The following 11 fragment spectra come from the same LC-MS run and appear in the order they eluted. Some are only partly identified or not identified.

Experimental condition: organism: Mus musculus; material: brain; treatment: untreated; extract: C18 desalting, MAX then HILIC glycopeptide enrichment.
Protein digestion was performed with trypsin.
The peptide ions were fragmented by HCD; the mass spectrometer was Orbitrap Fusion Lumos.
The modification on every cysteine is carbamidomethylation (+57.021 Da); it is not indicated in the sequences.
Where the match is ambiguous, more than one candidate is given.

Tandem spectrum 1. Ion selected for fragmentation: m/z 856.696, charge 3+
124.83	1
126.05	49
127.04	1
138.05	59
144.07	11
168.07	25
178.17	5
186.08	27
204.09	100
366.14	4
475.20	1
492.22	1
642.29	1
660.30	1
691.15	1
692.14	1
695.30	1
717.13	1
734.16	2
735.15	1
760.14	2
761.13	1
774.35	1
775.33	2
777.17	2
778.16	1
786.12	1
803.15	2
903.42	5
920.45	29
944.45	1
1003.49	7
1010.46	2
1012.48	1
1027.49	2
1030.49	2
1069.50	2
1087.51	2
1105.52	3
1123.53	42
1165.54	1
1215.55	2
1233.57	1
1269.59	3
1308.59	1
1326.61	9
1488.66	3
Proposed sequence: LSVECAN(HexNAc5Hex3Fuc1)K 90%
Elemental formula: C101H170N16O58S | Theoretical neutral mass: 2567.0566 Da | Cleavages seen: 3 of 7 | Species: Mus musculus | Observed mass: 2567.066 Da
Annotated peaks: 138.05 is oxonium HexNAc fragment; 144.07 is oxonium HexNAc fragment; 168.07 is oxonium HexNAc-2H2O; 186.08 is oxonium HexNAc-H2O; 204.09 is oxonium HexNAc; 366.14 is oxonium HexHexNAc; 475.20 is y4-NH3+; 492.22 is y4+; 642.29 is b6-H2O+; 660.30 is b6+; 774.35 is b7+; 920.45 is Y0+; 1123.53 is Y1+; 1269.59 is Y1+Fuc+; 1326.61 is Y2+; 1488.66 is Y3+

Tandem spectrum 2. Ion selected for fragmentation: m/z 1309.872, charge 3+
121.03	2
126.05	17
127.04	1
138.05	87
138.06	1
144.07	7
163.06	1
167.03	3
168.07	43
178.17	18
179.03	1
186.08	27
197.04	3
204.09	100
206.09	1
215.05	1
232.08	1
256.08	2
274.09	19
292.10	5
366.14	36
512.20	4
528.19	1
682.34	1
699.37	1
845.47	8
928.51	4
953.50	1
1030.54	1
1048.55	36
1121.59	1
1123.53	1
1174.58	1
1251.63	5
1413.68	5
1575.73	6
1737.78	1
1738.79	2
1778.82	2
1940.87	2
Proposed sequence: no peptide assigned
Observed mass: 3926.594 Da

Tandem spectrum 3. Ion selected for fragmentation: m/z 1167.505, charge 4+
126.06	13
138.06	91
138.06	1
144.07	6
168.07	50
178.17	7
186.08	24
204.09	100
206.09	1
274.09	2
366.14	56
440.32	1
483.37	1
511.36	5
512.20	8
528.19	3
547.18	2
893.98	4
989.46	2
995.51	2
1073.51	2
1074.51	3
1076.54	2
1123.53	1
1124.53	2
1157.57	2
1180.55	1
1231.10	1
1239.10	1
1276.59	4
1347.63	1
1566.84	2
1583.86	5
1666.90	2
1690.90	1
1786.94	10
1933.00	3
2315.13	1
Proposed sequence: not identified
Observed mass: 4665.991 Da

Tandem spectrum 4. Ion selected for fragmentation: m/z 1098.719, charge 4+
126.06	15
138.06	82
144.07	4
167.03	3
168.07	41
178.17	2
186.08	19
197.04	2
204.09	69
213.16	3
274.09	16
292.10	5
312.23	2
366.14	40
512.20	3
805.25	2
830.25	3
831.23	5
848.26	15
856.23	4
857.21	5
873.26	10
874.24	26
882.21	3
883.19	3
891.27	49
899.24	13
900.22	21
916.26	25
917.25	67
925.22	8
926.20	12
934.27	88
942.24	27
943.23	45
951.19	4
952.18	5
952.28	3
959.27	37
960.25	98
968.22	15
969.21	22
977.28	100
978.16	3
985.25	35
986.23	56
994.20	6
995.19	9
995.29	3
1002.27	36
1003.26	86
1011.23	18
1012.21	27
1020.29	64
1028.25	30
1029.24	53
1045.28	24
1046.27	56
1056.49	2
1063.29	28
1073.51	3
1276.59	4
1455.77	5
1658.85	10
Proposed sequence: VLVAPPSEEANTTK, glycosylated (about 2936 Da of glycan, composition uncertain) 90%
Observed mass: 4390.847 Da
Annotated peaks: 138.06 is oxonium HexNAc fragment; 144.07 is oxonium HexNAc fragment; 168.07 is oxonium HexNAc-2H2O; 186.08 is oxonium HexNAc-H2O; 204.09 is oxonium HexNAc; 213.16 is b2+; 274.09 is oxonium NeuAc-H2O; 292.10 is oxonium NeuAc; 312.23 is b3+; 366.14 is oxonium HexHexNAc; 512.20 is oxonium HexHexNAcFuc; 1056.49 is y10-NH3+; 1073.51 is y10+; 1455.77 is Y0+; 1658.85 is Y1+

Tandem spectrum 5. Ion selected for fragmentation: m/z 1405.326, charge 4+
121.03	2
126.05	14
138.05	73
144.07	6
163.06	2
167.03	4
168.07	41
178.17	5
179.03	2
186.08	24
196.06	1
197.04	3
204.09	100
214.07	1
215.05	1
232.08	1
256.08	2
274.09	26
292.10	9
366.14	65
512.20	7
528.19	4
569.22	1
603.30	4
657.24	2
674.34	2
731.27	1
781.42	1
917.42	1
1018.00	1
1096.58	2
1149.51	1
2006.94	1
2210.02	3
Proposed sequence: AVISMLNETMNEAPEETK, glycosylated (about 3609 Da of glycan, composition uncertain), taking the precursor as the M+2 isotope peak 90%
Observed mass: 5617.275 Da
Annotated peaks: 138.05 is oxonium HexNAc fragment; 144.07 is oxonium HexNAc fragment; 168.07 is oxonium HexNAc-2H2O; 186.08 is oxonium HexNAc-H2O; 204.09 is oxonium HexNAc; 274.09 is oxonium NeuAc-H2O; 292.10 is oxonium NeuAc; 366.14 is oxonium HexHexNAc; 512.20 is oxonium HexHexNAcFuc; 528.19 is oxonium Hex2HexNAc; 603.30 is y5+; 657.24 is oxonium HexHexNAcNeuAc; 674.34 is y6+; 917.42 is y8+; 1149.51 is y10+; 2006.94 is Y0+; 2210.02 is Y1+

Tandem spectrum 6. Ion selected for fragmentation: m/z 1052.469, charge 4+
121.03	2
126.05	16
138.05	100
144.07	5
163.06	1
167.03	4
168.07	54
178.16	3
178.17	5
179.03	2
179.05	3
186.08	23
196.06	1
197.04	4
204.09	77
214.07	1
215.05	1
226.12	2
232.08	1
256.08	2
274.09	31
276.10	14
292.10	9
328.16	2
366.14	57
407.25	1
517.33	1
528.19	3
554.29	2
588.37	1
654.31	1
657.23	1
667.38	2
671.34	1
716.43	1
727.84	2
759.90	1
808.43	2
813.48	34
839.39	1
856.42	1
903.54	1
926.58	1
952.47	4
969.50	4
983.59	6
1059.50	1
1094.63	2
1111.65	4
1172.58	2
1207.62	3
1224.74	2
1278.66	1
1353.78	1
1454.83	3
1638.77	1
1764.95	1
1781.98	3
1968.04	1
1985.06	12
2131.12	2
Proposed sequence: NN(HexNAc5Hex6Fuc1NeuAc1)VTEIQGIPGAASGLIK 90%
Elemental formula: C170H284N28O93 | Theoretical neutral mass: 4205.8354 Da | Cleavages seen: 10 of 17 | Observed mass: 4205.847 Da
Annotated peaks: 138.05 is oxonium HexNAc fragment; 144.07 is oxonium HexNAc fragment; 168.07 is oxonium HexNAc-2H2O; 186.08 is oxonium HexNAc-H2O; 204.09 is oxonium HexNAc; 226.12 is internal PGA; 274.09 is oxonium NeuAc-H2O; 292.10 is oxonium NeuAc; 328.16 is b3+; 366.14 is oxonium HexHexNAc; 407.25 is y9++; 517.33 is y5+; 528.19 is oxonium Hex2HexNAc; 588.37 is y6+; 654.31 is b6-NH3+; 657.23 is oxonium HexHexNAcNeuAc; 671.34 is b6+; 716.43 is y8+; 813.48 is y9+; 839.39 is b8-NH3+; 856.42 is b8+; 926.58 is y10+; 952.47 is b9-NH3+; 969.50 is b9+; 983.59 is y11+; 1094.63 is y12-NH3+; 1111.65 is y12+; 1224.74 is y13+; 1353.78 is y14+; 1454.83 is y15+; 1781.98 is Y0+; 1985.06 is Y1+; 2131.12 is Y1+Fuc+

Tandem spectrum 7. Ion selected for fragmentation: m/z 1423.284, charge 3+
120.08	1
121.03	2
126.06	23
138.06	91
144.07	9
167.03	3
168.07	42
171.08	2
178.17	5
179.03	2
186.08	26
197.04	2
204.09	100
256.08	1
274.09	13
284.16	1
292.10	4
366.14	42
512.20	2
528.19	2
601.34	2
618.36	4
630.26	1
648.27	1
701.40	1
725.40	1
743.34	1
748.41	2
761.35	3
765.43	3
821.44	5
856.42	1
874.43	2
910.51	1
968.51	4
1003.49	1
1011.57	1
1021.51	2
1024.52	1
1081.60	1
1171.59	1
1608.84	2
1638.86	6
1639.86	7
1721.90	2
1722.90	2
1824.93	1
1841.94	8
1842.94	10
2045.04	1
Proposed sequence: MTQESALIFPFLNK plus an N-glycan near 2629 Da; its composition is open 90%
Observed mass: 4266.830 Da
Annotated peaks: 120.08 is immonium F; 138.06 is oxonium HexNAc fragment; 144.07 is oxonium HexNAc fragment; 168.07 is oxonium HexNAc-2H2O; 186.08 is oxonium HexNAc-H2O; 204.09 is oxonium HexNAc; 366.14 is oxonium HexHexNAc; 512.20 is oxonium HexHexNAcFuc; 528.19 is oxonium Hex2HexNAc; 601.34 is y5-NH3+; 618.36 is y5+; 630.26 is b6-H2O+; 648.27 is b6+; 743.34 is b7-H2O+; 748.41 is y6-NH3+; 761.35 is b7+; 765.43 is y6+; 856.42 is b8-H2O+; 874.43 is b8+; 1003.49 is b9-H2O+; 1021.51 is b9+; 1638.86 is Y0+; 1639.86 is Y0+ M+1; 1841.94 is Y1+; 1842.94 is Y1+ M+1

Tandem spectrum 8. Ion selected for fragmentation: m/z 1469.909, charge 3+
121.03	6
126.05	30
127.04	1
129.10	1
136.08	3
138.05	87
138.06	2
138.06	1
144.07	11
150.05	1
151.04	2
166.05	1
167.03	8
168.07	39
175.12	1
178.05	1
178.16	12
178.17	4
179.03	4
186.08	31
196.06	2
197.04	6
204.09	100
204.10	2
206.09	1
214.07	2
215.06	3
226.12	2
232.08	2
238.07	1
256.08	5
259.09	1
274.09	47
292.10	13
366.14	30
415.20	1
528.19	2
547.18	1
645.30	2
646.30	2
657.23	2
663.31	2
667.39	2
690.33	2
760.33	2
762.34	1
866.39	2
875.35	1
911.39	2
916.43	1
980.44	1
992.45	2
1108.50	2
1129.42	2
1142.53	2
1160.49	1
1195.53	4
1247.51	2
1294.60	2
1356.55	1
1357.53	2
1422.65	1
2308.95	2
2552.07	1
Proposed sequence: no reliable match
Observed mass: 4406.705 Da

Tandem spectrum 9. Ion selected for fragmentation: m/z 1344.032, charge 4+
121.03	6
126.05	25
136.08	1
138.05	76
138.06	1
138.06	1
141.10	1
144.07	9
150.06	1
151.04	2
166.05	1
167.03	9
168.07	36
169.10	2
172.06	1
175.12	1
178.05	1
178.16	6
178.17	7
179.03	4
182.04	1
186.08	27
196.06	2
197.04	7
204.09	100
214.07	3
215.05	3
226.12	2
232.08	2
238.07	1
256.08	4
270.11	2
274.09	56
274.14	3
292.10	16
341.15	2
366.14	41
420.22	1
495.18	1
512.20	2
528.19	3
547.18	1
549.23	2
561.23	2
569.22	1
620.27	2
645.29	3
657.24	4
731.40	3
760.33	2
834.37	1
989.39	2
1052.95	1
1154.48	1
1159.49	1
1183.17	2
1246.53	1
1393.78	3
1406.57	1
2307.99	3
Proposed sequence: LDWLGNCSGLNDDSYGYR carrying about 3268 Da of N-glycan of unsettled composition 90%
Observed mass: 5372.099 Da
Annotated peaks: 136.08 is immonium Y; 138.05 is oxonium HexNAc fragment; 144.07 is oxonium HexNAc fragment; 168.07 is oxonium HexNAc-2H2O; 175.12 is y1+; 186.08 is oxonium HexNAc-H2O; 204.09 is oxonium HexNAc; 274.09 is oxonium NeuAc-H2O; 292.10 is oxonium NeuAc; 366.14 is oxonium HexHexNAc; 512.20 is oxonium HexHexNAcFuc; 528.19 is oxonium Hex2HexNAc; 645.29 is y5+; 657.24 is oxonium HexHexNAcNeuAc; 760.33 is y6+; 989.39 is y8+; 1052.95 is Y0++; 1154.48 is Y1++; 1159.49 is y10+; 1246.53 is y11+; 1406.57 is y12+; 2307.99 is Y1+

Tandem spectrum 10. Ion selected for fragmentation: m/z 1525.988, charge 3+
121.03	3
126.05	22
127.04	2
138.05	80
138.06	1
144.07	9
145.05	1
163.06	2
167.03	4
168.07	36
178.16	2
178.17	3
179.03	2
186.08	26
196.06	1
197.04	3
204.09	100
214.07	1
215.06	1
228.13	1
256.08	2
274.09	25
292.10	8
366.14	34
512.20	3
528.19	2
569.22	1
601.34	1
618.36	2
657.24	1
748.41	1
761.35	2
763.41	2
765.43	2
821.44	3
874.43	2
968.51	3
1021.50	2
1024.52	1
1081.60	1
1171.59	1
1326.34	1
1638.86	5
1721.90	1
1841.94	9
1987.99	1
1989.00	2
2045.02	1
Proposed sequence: MTQESALIFPFLNK carrying about 2936 Da of N-glycan of unsettled composition, taking the precursor as the M+1 isotope peak 90%
Observed mass: 4574.942 Da
Annotated peaks: 138.05 is oxonium HexNAc fragment; 144.07 is oxonium HexNAc fragment; 168.07 is oxonium HexNAc-2H2O; 186.08 is oxonium HexNAc-H2O; 204.09 is oxonium HexNAc; 228.13 is internal LN; 274.09 is oxonium NeuAc-H2O; 292.10 is oxonium NeuAc; 366.14 is oxonium HexHexNAc; 512.20 is oxonium HexHexNAcFuc; 528.19 is oxonium Hex2HexNAc; 601.34 is y5-NH3+; 618.36 is y5+; 657.24 is oxonium HexHexNAcNeuAc; 748.41 is y6-NH3+; 761.35 is b7+; 765.43 is y6+; 874.43 is b8+; 1021.50 is b9+; 1638.86 is Y0+; 1841.94 is Y1+; 1987.99 is Y1+Fuc+; 1989.00 is Y1+Fuc+ M+1; 2045.02 is Y2+

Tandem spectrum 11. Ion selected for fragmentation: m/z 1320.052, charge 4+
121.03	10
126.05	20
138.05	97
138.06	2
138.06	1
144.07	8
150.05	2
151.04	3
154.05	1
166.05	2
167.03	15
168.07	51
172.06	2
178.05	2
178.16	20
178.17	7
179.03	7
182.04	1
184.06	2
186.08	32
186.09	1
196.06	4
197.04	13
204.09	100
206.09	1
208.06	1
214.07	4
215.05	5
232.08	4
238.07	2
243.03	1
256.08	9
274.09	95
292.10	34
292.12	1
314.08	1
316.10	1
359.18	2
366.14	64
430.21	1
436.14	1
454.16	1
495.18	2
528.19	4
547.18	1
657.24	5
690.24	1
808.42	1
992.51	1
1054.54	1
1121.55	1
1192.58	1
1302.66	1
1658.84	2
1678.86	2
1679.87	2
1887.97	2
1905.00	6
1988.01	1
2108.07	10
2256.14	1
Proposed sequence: LMNAPLYLAEWQNITK plus an N-glycan near 3372 Da; its composition is open 90%
Observed mass: 5276.179 Da
Annotated peaks: 138.05 is oxonium HexNAc fragment; 144.07 is oxonium HexNAc fragment; 168.07 is oxonium HexNAc-2H2O; 186.08 is oxonium HexNAc-H2O; 186.09 is internal NA; 204.09 is oxonium HexNAc; 274.09 is oxonium NeuAc-H2O; 292.10 is oxonium NeuAc; 359.18 is b3+; 366.14 is oxonium HexHexNAc; 430.21 is b4+; 528.19 is oxonium Hex2HexNAc; 657.24 is oxonium HexHexNAcNeuAc; 1054.54 is Y1++; 1302.66 is b11+; 1905.00 is Y0+; 2108.07 is Y1+